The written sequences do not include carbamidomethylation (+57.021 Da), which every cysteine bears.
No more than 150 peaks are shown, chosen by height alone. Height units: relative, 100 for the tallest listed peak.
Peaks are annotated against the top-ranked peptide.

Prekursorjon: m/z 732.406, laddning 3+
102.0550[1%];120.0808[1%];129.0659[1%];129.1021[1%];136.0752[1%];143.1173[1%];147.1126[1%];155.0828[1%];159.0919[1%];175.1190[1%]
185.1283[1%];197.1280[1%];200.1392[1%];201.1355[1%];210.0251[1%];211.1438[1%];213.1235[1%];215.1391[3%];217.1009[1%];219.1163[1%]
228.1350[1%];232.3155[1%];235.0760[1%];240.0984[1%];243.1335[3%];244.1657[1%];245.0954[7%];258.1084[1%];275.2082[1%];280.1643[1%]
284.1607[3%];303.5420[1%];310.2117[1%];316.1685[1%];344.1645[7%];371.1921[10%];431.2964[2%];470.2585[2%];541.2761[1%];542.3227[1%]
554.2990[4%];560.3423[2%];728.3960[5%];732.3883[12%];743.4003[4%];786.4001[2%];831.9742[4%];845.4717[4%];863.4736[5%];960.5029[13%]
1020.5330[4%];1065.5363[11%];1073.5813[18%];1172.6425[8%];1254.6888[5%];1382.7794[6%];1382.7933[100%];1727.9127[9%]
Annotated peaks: y1+ +K 147.1126, y2+ +K 275.2082, y4+ +GV 431.2964, y5+ +E 560.3423, y8+ +DAV 845.4717, y9+ +D 960.5029, y10+ +L 1073.5813, y11+ +V 1172.6425, y13+ +PL 1382.7933, y16++ +PM[+15.9949]V 863.4736, b2+ +IE 243.1335, b3+ +Q 371.1921, b4+ +V 470.2585, y1-H2O+ 129.1021, a2+ 215.1391, VP internal 197.1280, QV-CO internal 200.1392, PL internal 211.1438, PM[+15.9949]-CO internal 217.1009, QV internal 228.1350, EQ-H2O internal 240.0984, PM[+15.9949] internal 245.0954, EQ internal 258.1084, VPL internal 310.2117, VPM[+15.9949] internal 344.1645, PM[+15.9949]VPL internal 554.2990, imm. E 102.0550
Peptide: IEQVPM[+15.9949]VPLVLDDAVEGVKK
Confidence: very high, 99%
Modifications: oxidation on M6 | Theoretical neutral mass: 2194.1919 Da | Bond coverage: 12 of 19 | Species: Chlamydomonas reinhardtii | Observed mass: 2194.196 Da | Order not fixed by the main ion series: I1-E2, P5-V7, P8-L9, D13-V15, G17-V18

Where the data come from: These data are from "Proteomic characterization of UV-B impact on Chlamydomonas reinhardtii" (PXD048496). Sample source (organism): Chlamydomonas reinhardtii. The sample: material: cells, membrane-enriched pellet; treatment: control (UV-B blocked); time: 16 h; medium: High Salt Medium. Digestion: trypsin. Acquired on Q Exactive HF.